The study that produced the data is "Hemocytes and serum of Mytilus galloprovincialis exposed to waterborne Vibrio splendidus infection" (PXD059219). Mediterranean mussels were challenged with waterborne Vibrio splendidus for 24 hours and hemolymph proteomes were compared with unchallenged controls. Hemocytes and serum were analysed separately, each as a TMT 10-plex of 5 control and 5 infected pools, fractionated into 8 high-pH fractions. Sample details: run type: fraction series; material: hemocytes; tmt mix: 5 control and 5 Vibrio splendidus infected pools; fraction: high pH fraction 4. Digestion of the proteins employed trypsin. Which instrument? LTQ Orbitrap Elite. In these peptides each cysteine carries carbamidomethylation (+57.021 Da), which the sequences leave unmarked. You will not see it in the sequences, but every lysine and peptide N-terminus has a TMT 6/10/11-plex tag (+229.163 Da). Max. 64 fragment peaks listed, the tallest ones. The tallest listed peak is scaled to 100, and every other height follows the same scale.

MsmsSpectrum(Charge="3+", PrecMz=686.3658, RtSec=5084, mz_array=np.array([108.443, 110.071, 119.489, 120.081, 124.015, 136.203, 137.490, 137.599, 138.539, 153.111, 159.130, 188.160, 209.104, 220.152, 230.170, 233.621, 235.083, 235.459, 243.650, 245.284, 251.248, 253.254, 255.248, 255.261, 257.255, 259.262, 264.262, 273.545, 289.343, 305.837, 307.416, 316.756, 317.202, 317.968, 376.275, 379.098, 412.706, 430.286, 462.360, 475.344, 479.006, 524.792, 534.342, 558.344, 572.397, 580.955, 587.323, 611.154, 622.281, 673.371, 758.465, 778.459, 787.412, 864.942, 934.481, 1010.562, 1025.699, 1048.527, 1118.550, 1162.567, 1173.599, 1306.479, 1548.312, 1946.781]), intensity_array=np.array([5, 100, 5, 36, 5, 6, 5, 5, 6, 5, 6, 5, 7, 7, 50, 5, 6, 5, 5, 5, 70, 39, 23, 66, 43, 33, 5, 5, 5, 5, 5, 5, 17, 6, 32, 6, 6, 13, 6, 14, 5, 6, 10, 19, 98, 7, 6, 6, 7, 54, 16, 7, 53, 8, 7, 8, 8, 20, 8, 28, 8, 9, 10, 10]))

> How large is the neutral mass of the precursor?
Evaluating 3 × (m/z − 1.00728) gives 2056.076 Da.

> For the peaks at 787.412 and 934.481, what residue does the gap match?
The separation is 147.069, consistent with phenylalanine (F) at residue mass 147.068.

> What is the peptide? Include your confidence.
SLQDNFNNHADPVK - very strong

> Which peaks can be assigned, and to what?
[(376.275, "y1"), (475.344, "y2"), (572.397, "y3"), (758.465, "y5"), (317.202, "b1"), (430.286, "b2"), (558.344, "b3"), (673.371, "b4"), (787.412, "b5"), (934.481, "b6"), (1048.527, "b7"), (1162.567, "b8"), (209.104, "HA internal"), (110.071, "H immonium"), (120.081, "F immonium"), (230.170, "whole tag")]

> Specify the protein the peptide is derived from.
Reelin (MGAL_10B036590, A0A8B6HAQ7), residues 1024 to 1037 (other genes whose proteins hold it: 1).

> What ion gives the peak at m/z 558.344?
The signal at m/z 558.344 is annotated b3: the first 3 residues (SLQ), charge 1+.

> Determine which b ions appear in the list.
b1, b2, b3, b4, b5, b6, b7 and b8.